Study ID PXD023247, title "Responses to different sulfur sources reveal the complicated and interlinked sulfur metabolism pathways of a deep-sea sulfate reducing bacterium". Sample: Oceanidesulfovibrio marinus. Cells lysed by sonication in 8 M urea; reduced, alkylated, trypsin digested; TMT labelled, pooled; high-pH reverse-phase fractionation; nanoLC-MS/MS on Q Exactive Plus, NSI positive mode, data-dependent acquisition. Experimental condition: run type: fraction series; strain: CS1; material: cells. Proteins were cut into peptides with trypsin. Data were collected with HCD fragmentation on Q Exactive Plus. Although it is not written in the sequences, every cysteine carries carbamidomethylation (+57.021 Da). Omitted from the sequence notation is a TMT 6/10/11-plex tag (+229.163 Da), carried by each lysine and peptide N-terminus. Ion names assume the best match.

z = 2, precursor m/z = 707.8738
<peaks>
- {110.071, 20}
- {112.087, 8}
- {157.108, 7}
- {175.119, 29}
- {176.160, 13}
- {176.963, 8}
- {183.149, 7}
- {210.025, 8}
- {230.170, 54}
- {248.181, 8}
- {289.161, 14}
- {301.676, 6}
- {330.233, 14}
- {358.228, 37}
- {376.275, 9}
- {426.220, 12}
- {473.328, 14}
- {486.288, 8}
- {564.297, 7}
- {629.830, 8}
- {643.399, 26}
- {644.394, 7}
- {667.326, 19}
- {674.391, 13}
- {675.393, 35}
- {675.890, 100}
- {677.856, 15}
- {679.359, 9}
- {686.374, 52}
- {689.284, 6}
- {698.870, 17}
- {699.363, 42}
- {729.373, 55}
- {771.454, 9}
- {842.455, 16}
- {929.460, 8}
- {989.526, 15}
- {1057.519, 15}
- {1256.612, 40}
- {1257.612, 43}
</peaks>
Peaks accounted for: 729.37 = b4+ | 230.17 = whole tag | 686.37 = y6+ | 699.36 = p-NH3++ | 358.23 = b1+ | 175.12 = y1+ | 110.07 = immonium H | 698.87 = p-H2O++ | 842.46 = b5+ | 1057.52 = y9+ | 989.53 = b6+ | 289.16 = y3+ | 330.23 = a1+ | 426.22 = y4+ | 112.09 = immonium R-NH3 | 486.29 = b2+ | 929.46 = y8+ | 157.11 = y1-H2O+
Peptide candidates:
* QQQDLFHGGR	confident, 99%
Mods: only the fixed ones
Chemical formula: C58[13C]4H96N19[15N]O18
Monoisotopic mass: 1413.7316 Da
Intensity explained: 51%
Backbone bonds with an ion: 7 of 9
Protein match: Acetolactate synthase (ilvB, A0ABX6NKT4)
Protein positions: 480-489
Organism: Oceanidesulfovibrio marinus
Observed mass: 1413.733 Da